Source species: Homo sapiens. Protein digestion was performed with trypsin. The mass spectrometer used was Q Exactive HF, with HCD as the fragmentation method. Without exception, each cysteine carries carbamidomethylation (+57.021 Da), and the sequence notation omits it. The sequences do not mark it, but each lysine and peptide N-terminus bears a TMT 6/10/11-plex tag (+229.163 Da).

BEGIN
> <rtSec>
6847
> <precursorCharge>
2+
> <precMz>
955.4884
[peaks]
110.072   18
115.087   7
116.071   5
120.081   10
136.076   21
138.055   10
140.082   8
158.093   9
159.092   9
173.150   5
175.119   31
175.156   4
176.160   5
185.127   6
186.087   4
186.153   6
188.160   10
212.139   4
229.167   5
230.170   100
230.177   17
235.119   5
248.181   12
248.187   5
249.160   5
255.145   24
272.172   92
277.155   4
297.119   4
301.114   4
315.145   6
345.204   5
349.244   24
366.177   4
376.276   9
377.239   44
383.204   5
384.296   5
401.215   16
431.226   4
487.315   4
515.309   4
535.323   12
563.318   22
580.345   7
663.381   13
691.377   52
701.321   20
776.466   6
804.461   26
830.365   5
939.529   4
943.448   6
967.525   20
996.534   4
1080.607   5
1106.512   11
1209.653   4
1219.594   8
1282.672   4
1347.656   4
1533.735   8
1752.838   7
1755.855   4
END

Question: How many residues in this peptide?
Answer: Number of residues: 13.

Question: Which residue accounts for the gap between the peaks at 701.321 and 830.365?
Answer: The gap amounts to 129.044; the matching residue is glutamate (E) at residue mass 129.043.

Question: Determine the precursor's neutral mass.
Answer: The expression (m/z − 1.00728) × 2 evaluates to 1908.962 Da.

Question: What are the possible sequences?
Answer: FWQIYIEGQDEPR
Est. probability: 0.99

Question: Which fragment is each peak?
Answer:
175.119: y1 +R
272.172: y2 +P
401.215: y3 +E
701.321: y6 +GQD
830.365: y7 +E
943.448: y8 +I
1106.512: y9 +Y
1219.594: y10 +I
1347.656: y11 +Q
1533.735: y12 +W
377.239: b1 +F
563.318: b2 +W
691.377: b3 +Q
804.461: b4 +I
967.525: b5 +Y
1080.607: b6 +I
1209.653: b7 +E
158.093: y1-NH3
255.145: y2-NH3
383.204: y3-H2O
349.244: a1
535.323: a2
663.381: a3
776.466: a4
939.529: a5
186.087: GQ internal
249.160: IY-CO internal
277.155: IY internal
301.114: GQD internal
315.145: WQ internal
120.081: imm. F
136.076: imm. Y
159.092: imm. W
230.170: cleaved tag

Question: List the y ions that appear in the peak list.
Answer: y1, y2, y3, y6, y7, y8, y9, y10, y11 and y12.

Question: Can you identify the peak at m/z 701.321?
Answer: Identity of m/z 701.321: y6 - the last 6 residues (GQDEPR), charge 1+.

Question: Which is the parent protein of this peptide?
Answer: Enhancer of mRNA-decapping protein 4 (EDC4, Q6P2E9), residues 323 to 335.